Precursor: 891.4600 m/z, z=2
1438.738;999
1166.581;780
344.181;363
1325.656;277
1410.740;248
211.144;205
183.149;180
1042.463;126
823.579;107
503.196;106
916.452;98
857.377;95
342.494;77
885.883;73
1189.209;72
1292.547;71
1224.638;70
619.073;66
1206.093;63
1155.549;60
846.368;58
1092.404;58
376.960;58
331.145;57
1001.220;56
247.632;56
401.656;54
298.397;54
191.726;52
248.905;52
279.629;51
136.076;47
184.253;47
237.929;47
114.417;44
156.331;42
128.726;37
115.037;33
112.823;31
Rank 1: R(+10)LWDVSC(cam)DLLGLPID
Estimated probability: 80%
Runners-up: none close
Measured neutral mass: 1780.905 Da
Interpreted peaks:
1438.738;999 b12+
1166.581;780 unknown
344.181;363 y3+
1325.656;277 b11+
1410.740;248 a12+
211.144;205 unknown
183.149;180 unknown
1042.463;126 b8+
823.579;107 unknown
503.196;106 unknown
916.452;98 unknown
857.377;95 unknown
342.494;77 unknown
885.883;73 unknown
1189.209;72 unknown
1292.547;71 unknown
1224.638;70 unknown
619.073;66 unknown
1206.093;63 unknown
1155.549;60 b9+
846.368;58 unknown
1092.404;58 unknown
376.960;58 unknown
331.145;57 unknown
1001.220;56 unknown
247.632;56 unknown
401.656;54 unknown
298.397;54 unknown
191.726;52 unknown
248.905;52 unknown
279.629;51 unknown
136.076;47 unknown
184.253;47 unknown
237.929;47 unknown
114.417;44 unknown
156.331;42 unknown
128.726;37 unknown
115.037;33 unknown
112.823;31 unknown

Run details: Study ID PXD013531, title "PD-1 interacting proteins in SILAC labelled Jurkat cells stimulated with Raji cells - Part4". The analysed material came from Homo sapiens. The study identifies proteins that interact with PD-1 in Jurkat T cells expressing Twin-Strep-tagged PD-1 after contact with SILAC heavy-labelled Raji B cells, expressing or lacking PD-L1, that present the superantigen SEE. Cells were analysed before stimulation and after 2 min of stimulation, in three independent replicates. Protein digestion was performed with trypsin. MS/MS acquired on Orbitrap Fusion Lumos. The peak lists were processed by MaxQuant, which moves fragments of known charge to their 1+ m/z.